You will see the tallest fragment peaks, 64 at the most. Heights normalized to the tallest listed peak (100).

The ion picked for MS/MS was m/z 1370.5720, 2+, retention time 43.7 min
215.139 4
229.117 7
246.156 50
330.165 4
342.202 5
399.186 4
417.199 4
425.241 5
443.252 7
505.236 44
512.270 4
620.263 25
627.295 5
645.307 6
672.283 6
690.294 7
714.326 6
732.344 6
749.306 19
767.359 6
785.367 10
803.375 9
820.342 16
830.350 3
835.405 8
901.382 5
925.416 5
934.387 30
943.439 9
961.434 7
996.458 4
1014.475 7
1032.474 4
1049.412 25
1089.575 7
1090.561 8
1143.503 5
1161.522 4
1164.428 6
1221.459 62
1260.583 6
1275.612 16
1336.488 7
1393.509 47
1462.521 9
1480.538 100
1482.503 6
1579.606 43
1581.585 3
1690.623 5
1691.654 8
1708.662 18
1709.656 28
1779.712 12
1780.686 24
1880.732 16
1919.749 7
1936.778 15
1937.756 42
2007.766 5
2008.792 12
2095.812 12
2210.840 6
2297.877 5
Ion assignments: y2 +AR at 246.156, y5 +SGD at 505.236, y6 +D at 620.263, y7 +E at 749.306, y8 +A at 820.342, y9 +N at 934.387, y10 +D at 1049.412, y11 +D at 1164.428, y12 +G at 1221.459, y13 +D at 1336.488, y14 +G at 1393.509, y15 +S at 1480.538, y16 +V at 1579.606, y17 +E at 1708.662, y19 +TA at 1880.732, y20 +G at 1937.756, y21 +A at 2008.792, y22 +S at 2095.812, y23 +D at 2210.840, y24 +S at 2297.877, b2 +LD at 229.117, b3 +L at 342.202, b4 +T at 443.252, b6 +SD at 645.307, b7 +S at 732.344, b8 +A at 803.375, b10 +GT at 961.434, b11 +A at 1032.474, b12 +E at 1161.522, b13 +V at 1260.583, y15-H2O at 1462.521, y17-H2O at 1690.623, y20-H2O at 1919.749, b4-H2O at 425.241, b5-H2O at 512.270, b6-H2O at 627.295, b7-H2O at 714.326, b8-H2O at 785.367, b10-H2O at 943.439, b11-H2O at 1014.475, b12-H2O at 1143.503, int. LT at 215.139, int. DLT at 330.165, int. DLTS at 417.199, y17 iso1 at 1709.656
Candidates:
- LDLTSDSAGTAEVSGDGDDNAEDSGDAR: 99%
Elemental formula: C105H166N32O54 | Calculated mass: 2739.1227 Da | Error: +2.5 ppm | Explained intensity: 83% | Bonds covered: 23 of 27 | Protein: Vacuolar protein sorting-associated protein 21 (SMACR_02172, A0A8S8ZRD8) | Residues: 127-154 | Neutral mass: 2739.129 Da

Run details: Species: Sordaria macrospora. The peptides come from proteins digested with trypsin.